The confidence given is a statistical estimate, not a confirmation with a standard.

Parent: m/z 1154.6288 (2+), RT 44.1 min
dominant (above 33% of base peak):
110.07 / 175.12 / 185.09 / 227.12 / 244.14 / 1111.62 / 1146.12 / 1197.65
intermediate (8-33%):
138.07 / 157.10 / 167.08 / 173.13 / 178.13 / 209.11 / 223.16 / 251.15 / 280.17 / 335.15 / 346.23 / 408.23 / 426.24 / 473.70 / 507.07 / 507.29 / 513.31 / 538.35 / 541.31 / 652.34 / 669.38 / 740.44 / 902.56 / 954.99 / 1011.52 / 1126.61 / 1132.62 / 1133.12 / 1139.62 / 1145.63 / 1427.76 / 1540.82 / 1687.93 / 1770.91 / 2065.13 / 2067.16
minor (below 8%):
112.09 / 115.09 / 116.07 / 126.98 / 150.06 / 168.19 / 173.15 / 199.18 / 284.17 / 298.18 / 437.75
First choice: SRPSLQVITEASTGQSQHLIR
Reliability: fairly high
PTMs: none
Precursor error: +5.9 ppm
Explained intensity: 71%
Bond coverage: 9 of 20
Protein: Follistatin-related protein 4 (FSTL4, Q6MZW2)
Protein's organism: Homo sapiens
Stretches of unproven order: S1-R2, P3-L5, I8-E10, S12-G14, Q15-Q17, H18-I20
Peak assignments: H immonium 110.07 | R-NH3 immonium 112.09 | internal PS-CO 157.10 | internal PS-H2O 167.08 | y1 175.12 | internal PS 185.09 | internal HL-CO 223.16 | b2-NH3 227.12 | b2 244.14 | internal HL 251.15 | internal PSLQ 426.24 | a5 513.31 | y4 538.35 | b5 541.31 | b6-NH3 652.34 | b6 669.38 | b10 1111.62 | y10 1126.61 | prec-H2O²⁺ 1145.63 | prec-NH3²⁺ 1146.12 | y11 1197.65 | b14 1427.76 | y14 1540.82 | b17 1770.91 | y19 2065.13

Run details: The sample analysed here came from Homo sapiens. Peptides were produced with trypsin as the protease. Which fragmentation method? HCD.